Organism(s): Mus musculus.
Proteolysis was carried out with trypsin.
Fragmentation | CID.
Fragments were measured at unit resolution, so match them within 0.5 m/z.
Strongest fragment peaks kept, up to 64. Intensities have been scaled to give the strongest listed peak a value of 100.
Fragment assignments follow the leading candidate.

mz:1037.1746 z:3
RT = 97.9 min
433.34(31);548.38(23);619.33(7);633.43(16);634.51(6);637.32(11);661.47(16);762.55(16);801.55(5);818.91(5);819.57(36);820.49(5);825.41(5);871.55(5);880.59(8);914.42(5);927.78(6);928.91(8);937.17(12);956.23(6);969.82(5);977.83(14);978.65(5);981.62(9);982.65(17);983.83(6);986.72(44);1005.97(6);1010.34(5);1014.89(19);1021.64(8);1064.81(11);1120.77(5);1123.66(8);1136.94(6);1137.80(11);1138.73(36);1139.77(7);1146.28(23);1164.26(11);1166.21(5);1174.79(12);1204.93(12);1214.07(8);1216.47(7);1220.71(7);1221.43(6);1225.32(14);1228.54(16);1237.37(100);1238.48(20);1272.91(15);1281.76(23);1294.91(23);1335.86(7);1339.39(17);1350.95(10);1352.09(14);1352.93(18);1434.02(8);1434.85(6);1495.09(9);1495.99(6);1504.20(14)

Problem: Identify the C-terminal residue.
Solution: That is lysine (K).

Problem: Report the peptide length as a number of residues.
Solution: 28 residues in total.

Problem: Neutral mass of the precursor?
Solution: 3108.502 Da, from (m/z − 1.00728) × 3.

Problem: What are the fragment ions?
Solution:
433.34: y2+
548.38: y3+
637.32: b6+
661.47: y4+
762.55: y5+
801.55: y6-H2O+
819.57: y6+
820.49: y6+ M+1
880.59: b17++
937.17: b18++
956.23: y25+++
982.65: y7+
983.83: y7+ M+1
1014.89: y18++
1021.64: y8-H2O+
1064.81: b21++
1120.77: y9-H2O+
1138.73: y9+
1139.77: y9+ M+1
1146.28: b22++
1174.79: b23++
1220.71: y10-NH3+
1225.32: b24++
1237.37: y22++
1272.91: b25-H2O++
1281.76: b25++
1294.91: y23++
1339.39: b26++
1350.95: y11+
1352.09: y24++
1434.02: y25++

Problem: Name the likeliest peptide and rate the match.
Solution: SGVYDDPSC[+57.0215]TGNVNHGVLVVGYGTLDGK[+229.1629] (prob. 0.99)